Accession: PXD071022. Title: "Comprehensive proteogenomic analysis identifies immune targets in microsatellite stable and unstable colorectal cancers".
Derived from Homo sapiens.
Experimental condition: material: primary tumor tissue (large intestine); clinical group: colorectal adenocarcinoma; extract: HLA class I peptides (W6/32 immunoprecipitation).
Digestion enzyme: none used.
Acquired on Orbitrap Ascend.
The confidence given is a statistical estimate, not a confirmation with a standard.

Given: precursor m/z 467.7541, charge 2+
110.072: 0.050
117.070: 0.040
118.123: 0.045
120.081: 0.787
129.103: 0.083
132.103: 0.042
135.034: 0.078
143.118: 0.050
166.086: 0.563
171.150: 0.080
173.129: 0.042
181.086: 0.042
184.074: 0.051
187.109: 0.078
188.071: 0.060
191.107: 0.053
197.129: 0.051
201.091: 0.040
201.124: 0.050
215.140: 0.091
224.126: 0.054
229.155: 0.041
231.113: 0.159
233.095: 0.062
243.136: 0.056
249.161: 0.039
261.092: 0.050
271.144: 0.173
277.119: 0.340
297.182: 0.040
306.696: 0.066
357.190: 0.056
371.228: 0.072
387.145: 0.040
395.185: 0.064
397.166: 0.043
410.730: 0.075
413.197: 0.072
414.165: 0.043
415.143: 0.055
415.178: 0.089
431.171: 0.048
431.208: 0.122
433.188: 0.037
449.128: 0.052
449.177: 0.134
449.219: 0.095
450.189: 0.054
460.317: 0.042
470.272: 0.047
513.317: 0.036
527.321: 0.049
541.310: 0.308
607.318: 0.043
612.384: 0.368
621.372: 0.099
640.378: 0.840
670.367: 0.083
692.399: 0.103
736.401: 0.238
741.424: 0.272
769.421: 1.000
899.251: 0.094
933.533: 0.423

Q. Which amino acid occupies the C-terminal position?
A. Phenylalanine (F)

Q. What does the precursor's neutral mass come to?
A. 933.494 Da, obtained as 2 × (m/z − 1.00728).

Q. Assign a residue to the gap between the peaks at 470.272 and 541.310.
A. The gap comes to 71.038. The residue that fits is alanine (A), residue mass 71.037.

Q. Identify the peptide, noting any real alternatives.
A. {"AERIAVEF": "99%"}

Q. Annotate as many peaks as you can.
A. 120.081 -> imm(F) | 166.086 -> y1 | 277.119 -> y2-H2O | 357.190 -> b3 | 470.272 -> b4 | 513.317 -> a5 | 541.310 -> b5 | 612.384 -> a6 | 640.378 -> b6 | 741.424 -> a7 | 769.421 -> b7

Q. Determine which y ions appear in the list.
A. y1.